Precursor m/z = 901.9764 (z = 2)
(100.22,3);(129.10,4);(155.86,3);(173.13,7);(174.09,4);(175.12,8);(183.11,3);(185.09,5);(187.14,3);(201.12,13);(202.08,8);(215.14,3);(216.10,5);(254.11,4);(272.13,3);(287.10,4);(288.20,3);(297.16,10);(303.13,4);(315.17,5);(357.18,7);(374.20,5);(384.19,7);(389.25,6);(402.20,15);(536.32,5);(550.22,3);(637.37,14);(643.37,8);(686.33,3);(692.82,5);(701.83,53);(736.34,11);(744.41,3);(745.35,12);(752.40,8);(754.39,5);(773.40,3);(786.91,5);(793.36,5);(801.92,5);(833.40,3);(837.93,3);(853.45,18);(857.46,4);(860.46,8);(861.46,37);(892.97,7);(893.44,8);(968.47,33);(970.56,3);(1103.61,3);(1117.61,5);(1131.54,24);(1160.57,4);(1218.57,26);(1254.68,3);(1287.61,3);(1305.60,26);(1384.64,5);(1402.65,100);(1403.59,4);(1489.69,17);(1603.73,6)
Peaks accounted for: 175.12: y1 +R, 643.37: y5, 857.46: y7 +VD, 970.56: y8 +I, 1117.61: y9 +F, 1254.68: y10 +H, 837.93: y14(2+), 402.20: b4, 686.33: b6 +FH, 833.40: b7 +F, 1160.57: b10 +IVD, 384.19: b4-18, 374.20: a4, 892.97: precursor-18(2+)
Interpretation: KGDTFHFIVDGKPWR
ID confidence: 0.90
PTMs: none; Mass error: +6.6 ppm; Matched intensity: 12%; Cleavages seen: 8 of 14; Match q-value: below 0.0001; Neutral mass: 1801.938 Da; Order taken from the database: G2-T4, V9-D10, G11-W14
Apparently also in the isolation window: VTNSPSSYDTDTFTIR (2+, m/z 902.43): 201.12: b2, 288.20: y2, 315.17: b3, 389.25: y3, 536.32: y4, 637.37: y5, 752.40: y6, 853.45: y7, 968.47: y8, 1131.54: y9, 1218.57: y10, 1305.60: y11, 1402.65: y12, 1489.69: y13, 1603.73: y14

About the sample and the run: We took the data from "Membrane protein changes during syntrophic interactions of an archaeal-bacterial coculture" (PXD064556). Species listed for the study: Nitratidesulfovibrio vulgaris str. Hildenborough and Methanococcus maripaludis S2. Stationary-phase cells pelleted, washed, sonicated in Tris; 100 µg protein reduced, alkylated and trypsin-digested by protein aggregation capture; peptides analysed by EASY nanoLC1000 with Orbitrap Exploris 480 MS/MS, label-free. Recorded for this sample: material: whole cells; medium: CCMA medium, anaerobic, 37 °C; time: stationary phase. Proteolysis: trypsin. Measured on Orbitrap Exploris 480 (HCD).